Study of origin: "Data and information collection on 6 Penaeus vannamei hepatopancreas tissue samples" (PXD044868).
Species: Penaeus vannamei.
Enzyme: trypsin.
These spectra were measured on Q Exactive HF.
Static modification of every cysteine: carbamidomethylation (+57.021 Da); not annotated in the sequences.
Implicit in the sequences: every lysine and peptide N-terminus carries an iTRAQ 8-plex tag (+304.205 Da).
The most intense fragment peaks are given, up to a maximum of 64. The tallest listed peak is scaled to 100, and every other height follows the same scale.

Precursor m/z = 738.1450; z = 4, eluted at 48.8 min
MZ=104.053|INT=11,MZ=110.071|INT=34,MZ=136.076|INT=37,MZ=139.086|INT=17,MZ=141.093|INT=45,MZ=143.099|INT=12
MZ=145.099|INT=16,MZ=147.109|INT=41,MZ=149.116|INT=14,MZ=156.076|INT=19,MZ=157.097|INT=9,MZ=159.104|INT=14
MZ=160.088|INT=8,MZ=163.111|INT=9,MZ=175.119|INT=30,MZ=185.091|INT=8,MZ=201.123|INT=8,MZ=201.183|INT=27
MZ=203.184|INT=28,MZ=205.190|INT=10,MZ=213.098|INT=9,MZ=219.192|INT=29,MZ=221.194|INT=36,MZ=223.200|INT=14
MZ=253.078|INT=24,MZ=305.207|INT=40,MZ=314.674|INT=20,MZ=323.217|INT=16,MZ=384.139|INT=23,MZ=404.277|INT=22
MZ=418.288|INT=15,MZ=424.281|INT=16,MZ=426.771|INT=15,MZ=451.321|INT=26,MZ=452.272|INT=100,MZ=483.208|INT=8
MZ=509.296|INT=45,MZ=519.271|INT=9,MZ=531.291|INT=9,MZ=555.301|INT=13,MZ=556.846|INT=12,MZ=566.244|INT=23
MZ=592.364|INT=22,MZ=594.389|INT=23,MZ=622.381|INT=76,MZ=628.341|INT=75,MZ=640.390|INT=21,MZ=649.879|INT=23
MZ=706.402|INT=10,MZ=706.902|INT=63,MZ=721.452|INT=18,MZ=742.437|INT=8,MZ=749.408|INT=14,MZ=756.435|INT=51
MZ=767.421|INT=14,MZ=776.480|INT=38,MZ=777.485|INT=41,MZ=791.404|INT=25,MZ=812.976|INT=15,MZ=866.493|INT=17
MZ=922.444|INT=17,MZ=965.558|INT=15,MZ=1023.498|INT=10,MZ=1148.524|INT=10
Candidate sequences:
* KDLFAN(+0.98)NVLSGGTTMYPGIADR (90%)
* KDLFANN(+0.98)VLSGGTTMYPGIADR (5%)
Same sequence; the site is what is uncertain.
Error: -0.6 ppm
Bonds covered: 13 of 21
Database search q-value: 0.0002
Residues the ladder does not order: K1-D2, L3-F4, S10-T13, G18-D21
Fragment ions, taking the likeliest candidate:
175.119 → y1
531.291 → y5
628.341 → y6
314.674 → y6++
791.404 → y7
922.444 → y8
1023.498 → y9
426.771 → b2++
556.846 → b4++
592.364 → b5++
649.879 → b6++
706.902 → b7++
756.435 → b8++
812.976 → b9++
104.053 → imm M
136.076 → imm Y